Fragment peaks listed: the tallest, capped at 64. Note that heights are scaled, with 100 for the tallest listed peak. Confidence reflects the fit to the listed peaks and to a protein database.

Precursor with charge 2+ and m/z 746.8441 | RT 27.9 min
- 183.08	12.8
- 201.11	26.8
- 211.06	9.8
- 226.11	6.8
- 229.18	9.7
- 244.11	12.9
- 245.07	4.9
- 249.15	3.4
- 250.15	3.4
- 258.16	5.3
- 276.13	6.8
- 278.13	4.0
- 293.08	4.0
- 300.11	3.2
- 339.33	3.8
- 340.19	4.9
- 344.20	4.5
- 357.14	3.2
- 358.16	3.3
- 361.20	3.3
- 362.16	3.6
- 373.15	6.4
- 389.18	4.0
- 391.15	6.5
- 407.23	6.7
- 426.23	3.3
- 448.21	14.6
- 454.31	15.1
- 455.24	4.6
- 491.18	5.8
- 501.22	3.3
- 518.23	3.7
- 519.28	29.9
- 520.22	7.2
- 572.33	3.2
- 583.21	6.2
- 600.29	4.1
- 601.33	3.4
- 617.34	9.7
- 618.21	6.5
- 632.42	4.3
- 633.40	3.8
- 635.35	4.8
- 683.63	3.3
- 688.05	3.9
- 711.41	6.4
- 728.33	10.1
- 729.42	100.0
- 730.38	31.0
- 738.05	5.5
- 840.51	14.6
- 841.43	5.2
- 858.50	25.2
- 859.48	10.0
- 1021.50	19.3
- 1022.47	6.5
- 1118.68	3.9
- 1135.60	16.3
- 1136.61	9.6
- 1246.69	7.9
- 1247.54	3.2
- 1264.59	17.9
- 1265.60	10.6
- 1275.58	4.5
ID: EVENYEPIAGDEK, probability 0.99
Modifications: none
Formula: C64H97N15O26
Calculated monoisotopic mass: 1491.6729 Da
Bond coverage: 10 of 12
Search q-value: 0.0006
Measured neutral mass: 1491.674 Da
Marked peaks: 276.13 = y2+, 391.15 = y3+, 448.21 = y4+, 519.28 = y5+, 632.42 = y6+, 729.42 = y7+, 858.50 = y8+, 1021.50 = y9+, 1135.60 = y10+, 1264.59 = y11+, 229.18 = b2+, 358.16 = b3+, 635.35 = b5+, 258.16 = y2-H2O+, 373.15 = y3-H2O+, 501.22 = y5-H2O+, 711.41 = y7-H2O+, 840.51 = y8-H2O+, 1246.69 = y11-H2O+, 211.06 = b2-H2O+, 340.19 = b3-H2O+, 454.31 = b4-H2O+, 617.34 = b5-H2O+, 201.11 = a2+, 738.05 = p-H2O++, 520.22 = y5+ M+1, 730.38 = y7+ M+1, 859.48 = y8+ M+1, 1022.47 = y9+ M+1, 1136.61 = y10+ M+1, 1265.60 = y11+ M+1

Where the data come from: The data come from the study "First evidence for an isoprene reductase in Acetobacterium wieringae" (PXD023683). Sample details: organism: enrichment culture (Acetobacterium wieringae and Comamonas sp.); material: cells; medium: H2/bicarbonate minimal medium; treatment: isoprene; time: 10 days. Peptides were produced with trypsin as the protease. How were the spectra acquired? On Orbitrap Fusion Lumos, using HCD. MS2 resolution: low (0.5 m/z tolerance).